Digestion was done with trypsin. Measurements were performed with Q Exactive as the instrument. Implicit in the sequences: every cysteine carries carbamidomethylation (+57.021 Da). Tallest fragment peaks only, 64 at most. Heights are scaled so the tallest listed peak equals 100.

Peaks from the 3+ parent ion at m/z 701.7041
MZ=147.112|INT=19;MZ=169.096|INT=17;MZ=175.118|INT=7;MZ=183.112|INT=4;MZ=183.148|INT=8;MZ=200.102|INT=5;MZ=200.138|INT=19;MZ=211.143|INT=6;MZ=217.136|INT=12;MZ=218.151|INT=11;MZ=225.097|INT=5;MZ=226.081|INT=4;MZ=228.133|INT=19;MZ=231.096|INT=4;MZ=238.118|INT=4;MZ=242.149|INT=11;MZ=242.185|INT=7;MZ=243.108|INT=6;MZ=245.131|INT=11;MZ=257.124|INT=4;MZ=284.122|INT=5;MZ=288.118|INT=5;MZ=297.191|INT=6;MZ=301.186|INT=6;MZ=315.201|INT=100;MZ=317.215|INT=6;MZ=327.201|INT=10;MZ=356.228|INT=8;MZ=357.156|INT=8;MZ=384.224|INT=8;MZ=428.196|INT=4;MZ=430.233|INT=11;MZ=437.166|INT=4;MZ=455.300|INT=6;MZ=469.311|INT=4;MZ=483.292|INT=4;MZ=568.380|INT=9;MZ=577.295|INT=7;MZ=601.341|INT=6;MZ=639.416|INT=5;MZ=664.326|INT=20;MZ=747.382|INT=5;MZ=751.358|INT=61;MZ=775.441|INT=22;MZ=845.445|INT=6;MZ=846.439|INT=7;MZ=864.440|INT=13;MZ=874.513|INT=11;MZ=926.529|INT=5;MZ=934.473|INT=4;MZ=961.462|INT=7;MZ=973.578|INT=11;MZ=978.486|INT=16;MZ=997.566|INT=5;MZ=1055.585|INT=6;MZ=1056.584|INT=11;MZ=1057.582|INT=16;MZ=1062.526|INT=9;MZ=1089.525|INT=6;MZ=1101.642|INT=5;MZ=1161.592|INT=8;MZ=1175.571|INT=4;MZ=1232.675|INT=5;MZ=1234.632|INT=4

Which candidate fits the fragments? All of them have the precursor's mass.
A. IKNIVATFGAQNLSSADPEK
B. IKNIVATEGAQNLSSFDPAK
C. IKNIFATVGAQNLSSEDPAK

Choice B, IKNIVATEGAQNLSSFDPAK.

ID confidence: firm
Peaks accounted for:
147.11	y(1)
169.10	PA internal
200.10	AQ internal
200.14	y(2)-H2O
218.15	y(2)
228.13	NI internal
231.10	TE internal
242.19	b(2)
243.11	QN internal
257.12	GAQ internal
284.12	DPA internal
288.12	TEG internal
297.19	y(3)-H2O
315.20	y(3)
327.20	NIV internal
356.23	b(3)
430.23	y(4)
437.17	SSFD internal
469.31	b(4)
568.38	b(5)
577.30	y(5)
639.42	b(6)
664.33	y(6)
751.36	y(7)
846.44	y(8)-H2O
864.44	y(8)
926.53	b(9)
934.47	b(18)-H2O 2+
961.46	y(9)-NH3
978.49	y(9)
997.57	b(10)
1089.53	y(10)-NH3